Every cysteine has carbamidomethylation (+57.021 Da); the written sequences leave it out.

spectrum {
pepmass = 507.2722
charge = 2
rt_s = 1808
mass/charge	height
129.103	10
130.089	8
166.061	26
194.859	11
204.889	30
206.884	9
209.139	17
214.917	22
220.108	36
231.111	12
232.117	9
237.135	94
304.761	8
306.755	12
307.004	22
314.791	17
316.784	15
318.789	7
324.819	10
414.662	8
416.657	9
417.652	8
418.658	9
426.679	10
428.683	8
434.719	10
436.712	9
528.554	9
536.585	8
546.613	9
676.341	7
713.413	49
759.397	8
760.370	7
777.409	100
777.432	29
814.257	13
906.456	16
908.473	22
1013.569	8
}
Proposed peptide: unidentified
Observed mass: 1012.530 Da

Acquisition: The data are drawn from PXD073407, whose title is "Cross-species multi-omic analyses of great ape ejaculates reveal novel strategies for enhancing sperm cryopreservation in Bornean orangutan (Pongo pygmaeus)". The study covers Pan troglodytes and Pongo pygmaeus. The sample: material: sperm cells. Peptides were produced with trypsin as the protease. Mass spectrometer used: Orbitrap Fusion.